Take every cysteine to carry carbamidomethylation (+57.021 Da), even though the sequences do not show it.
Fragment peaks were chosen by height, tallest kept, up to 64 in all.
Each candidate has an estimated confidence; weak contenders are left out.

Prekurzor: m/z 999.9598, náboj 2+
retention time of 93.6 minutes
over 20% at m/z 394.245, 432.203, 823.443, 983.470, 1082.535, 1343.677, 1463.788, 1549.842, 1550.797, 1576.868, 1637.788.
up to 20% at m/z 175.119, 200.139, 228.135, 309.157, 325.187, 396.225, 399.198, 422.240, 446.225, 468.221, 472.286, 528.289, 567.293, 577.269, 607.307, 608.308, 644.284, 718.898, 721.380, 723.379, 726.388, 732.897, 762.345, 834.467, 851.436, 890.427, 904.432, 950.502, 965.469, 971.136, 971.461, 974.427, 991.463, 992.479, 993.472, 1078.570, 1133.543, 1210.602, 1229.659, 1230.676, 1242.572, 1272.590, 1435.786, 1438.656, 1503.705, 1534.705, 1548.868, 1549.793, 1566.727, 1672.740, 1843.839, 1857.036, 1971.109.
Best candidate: GPPDECPITQFIPDPCR
Confidence: 90%
PTMs: only the fixed ones
Molecular formula: C86H131N23O28S2
Theoretical neutral mass: 1997.8975 Da
Mass error: +3.8 ppm
Matched intensity: 14%
Protein match: Uncharacterized protein (g.19902, A0A1B6FVL1)
Location: 151-167
Neutral mass: 1997.905 Da
Peak labels:
175.119 → y1
432.203 → y3
644.284 → y5
904.432 → y7
1133.543 → y9
1343.677 → y11
1503.705 → y12

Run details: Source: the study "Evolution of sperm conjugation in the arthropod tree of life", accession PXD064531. The sample: organism: Cuerna striata; material: spermatostyles (pooled from several males); extract: SDS-PAGE gel slice, in-gel tryptic digest; fraction: gel slice 2. Proteins were cut into peptides with trypsin. Spectra from Orbitrap Fusion Lumos.